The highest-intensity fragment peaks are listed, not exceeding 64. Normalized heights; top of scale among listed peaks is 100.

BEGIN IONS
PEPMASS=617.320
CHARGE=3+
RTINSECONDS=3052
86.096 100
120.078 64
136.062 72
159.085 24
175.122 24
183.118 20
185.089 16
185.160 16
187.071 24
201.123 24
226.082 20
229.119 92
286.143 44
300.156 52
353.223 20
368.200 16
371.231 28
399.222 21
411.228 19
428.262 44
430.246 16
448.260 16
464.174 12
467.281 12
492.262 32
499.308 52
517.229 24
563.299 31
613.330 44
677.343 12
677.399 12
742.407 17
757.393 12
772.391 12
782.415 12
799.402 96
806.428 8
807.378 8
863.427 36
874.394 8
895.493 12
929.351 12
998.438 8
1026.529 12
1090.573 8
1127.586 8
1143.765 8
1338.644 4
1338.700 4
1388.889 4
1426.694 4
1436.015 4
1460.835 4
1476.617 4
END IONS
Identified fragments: 175.122 = y1; 492.262 = y4; 563.299 = y5; 677.343 = y6; 863.427 = y8; 1338.644 = y13; 229.119 = b2; 300.156 = b3; 399.222 = b4; 428.262 = y4-CH4SO; 499.308 = y5-CH4SO; 799.402 = y8-CH4SO; 1026.529 = y11-CH4SO; 1127.586 = y12-CH4SO; 742.407 = b7-H2O; 201.123 = a2; 371.231 = a4; 187.071 = int. DA; 286.143 = int. DAV; 86.096 = immonium L/I; 120.078 = immonium F
Assignment: LDAVIFTGGIGENAAM(ox)VR [99%]
Modified residues: oxidation on M16; Molecular formula: C80H132N22O26S; Theoretical neutral mass: 1848.9404 Da; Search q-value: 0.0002; Observed mass: 1848.938 Da

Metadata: Phosphoproteomic-style LC-MS/MS runs of what is probably Klebsiella pneumoniae, with peptides enriched by hydroxy acid-modified metal oxide chromatography (HAMMOC). Runs include enriched samples, a precipitate fraction and a magA-labelled sample set, each in duplicate. Proteins were proteolysed with trypsin.